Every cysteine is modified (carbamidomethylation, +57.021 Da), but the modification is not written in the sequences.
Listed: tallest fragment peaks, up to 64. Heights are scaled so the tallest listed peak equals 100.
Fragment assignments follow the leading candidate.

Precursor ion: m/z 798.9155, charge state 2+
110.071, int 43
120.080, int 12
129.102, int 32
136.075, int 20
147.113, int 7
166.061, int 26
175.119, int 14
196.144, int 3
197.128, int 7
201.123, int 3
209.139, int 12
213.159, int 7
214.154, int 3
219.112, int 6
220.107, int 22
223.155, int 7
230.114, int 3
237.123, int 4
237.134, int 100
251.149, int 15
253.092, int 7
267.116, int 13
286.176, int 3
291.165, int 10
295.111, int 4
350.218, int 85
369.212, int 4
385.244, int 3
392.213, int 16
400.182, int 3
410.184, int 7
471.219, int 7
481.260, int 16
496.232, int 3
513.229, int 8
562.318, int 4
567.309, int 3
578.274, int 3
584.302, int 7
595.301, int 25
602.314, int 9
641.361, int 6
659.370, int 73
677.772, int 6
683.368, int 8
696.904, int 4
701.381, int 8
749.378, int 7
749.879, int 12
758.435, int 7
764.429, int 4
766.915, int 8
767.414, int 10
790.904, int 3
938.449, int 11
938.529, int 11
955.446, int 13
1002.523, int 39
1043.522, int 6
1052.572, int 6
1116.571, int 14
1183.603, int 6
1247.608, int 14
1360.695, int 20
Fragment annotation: y1 = 147.113, y3 = 291.165, y4 = 392.213, y6 = 562.318, y7 = 659.370, y8 = 758.435, y10 = 1002.523, y11 = 1116.571, y12 = 1247.608, y13 = 1360.695, y14(2+) = 749.378, b2 = 237.134, b3 = 350.218, b4 = 481.260, b5 = 595.301, b8 = 938.449, y1-18 = 129.102, y7-18 = 641.361, y10-64 = 938.529, y11-64 = 1052.572, b5-17 = 578.274, a2 = 209.139, a5 = 567.309, parent-64(2+) = 766.915, VP internal = 197.128, HL-28 internal = 223.155, HL internal = 251.149, PGLT internal = 369.212, HLMN internal = 496.232, immonium H = 110.071, y14(2+) isotope = 749.879, parent-64(2+) isotope = 767.414
Possible sequences:
1) VHLMNPM[+15.9949]VPGLTGSK, 0.99
Mods: oxidation on M7 | Chemical formula: C69H117N19O20S2 | Calculated mass: 1595.8164 Da | Mass error: +0.0 ppm | Intensity explained: 71% | Bond coverage: 11 of 14 | Protein match: Tyrosine--tRNA ligase, cytoplasmic (YARS1, P54577)

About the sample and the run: The sample was sourced from Homo sapiens. Conditions of this sample: method: strong cation exchange fractionation; extract: strong cation exchange peptide fraction; fraction: SCX fraction X. Digestion protease: trypsin. Fragmentation = HCD.